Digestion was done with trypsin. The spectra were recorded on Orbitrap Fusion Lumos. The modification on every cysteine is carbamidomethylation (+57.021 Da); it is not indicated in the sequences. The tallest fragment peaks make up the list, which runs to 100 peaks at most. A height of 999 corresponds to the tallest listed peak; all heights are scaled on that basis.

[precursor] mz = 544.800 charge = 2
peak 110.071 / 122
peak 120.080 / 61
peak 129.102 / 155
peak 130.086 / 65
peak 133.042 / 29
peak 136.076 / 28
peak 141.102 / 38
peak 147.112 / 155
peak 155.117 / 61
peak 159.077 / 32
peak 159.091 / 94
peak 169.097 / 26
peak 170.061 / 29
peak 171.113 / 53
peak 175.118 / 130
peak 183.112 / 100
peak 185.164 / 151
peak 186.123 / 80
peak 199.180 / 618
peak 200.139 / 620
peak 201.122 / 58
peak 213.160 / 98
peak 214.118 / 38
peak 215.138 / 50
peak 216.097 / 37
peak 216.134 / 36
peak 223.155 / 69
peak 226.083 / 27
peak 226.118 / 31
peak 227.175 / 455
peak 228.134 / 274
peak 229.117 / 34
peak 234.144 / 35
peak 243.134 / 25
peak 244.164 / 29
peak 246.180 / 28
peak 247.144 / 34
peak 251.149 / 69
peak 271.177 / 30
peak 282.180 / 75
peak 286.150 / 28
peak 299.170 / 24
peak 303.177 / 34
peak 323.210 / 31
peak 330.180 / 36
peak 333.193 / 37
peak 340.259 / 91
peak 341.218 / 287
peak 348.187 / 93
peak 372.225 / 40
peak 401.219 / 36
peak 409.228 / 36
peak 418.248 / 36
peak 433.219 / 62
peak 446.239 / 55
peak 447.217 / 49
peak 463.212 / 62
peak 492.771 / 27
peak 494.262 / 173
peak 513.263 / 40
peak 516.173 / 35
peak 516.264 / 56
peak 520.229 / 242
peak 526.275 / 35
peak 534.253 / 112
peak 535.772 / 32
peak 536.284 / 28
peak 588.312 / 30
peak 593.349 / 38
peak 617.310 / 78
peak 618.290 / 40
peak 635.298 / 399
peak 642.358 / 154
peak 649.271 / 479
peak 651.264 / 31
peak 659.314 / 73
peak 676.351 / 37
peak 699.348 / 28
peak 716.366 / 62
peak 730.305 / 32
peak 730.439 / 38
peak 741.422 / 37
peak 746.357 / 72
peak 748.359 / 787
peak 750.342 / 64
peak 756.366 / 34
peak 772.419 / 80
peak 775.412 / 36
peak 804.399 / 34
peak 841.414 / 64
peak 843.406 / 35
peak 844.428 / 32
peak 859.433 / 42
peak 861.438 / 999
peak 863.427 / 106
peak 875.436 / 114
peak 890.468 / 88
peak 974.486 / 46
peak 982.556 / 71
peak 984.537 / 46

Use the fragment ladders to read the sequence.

Precursor neutral mass is 1087.585 Da (m/z 544.800, charge state 2+).

y series, read from the C-terminus, starting from water plus a proton (19.018):
y1 147.112: +128.094 = K
y2 234.144: +87.032 = S
y3 348.187: +114.043 = N
y4 463.212: +115.025 = D
y5 534.253: +71.041 = A
y6 635.298: +101.045 = T
From: last y ion; to: whole peptide (MH+); difference: 453.29 = a gap of unknown composition

b series (read from the N-terminus; start 1.007, a proton):
b2 228.134: +227.127 = a gap that could be A + R, or L/I + N, or Q + V
b3 341.218: +113.084 = L/I

Between the cleavages of b 341.218 and y 635.298, by the precursor mass: 113.08 = L/I

Together the steps give {227.127}LLTADNSK, with each open stretch written as its mass. Each L may be isoleucine.

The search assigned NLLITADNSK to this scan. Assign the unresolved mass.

NL accounts for the 227.127 gap (calc. 227.127).
The peptide's calculated mass is 1087.587 Da.

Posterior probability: 99%
Fragment assignments:
y1: 147.112
y2: 234.144
y3: 348.187
y4: 463.212
y5: 534.253
y6: 635.298
b2: 228.134
b3: 341.218
y1-H2O: 129.102
y1-NH3: 130.086
y2-H2O: 216.134
y3-H2O: 330.180
b3-H2O: 323.210
a2: 200.139
precursor-NH3 2+: 536.284
internal-LLI: 340.259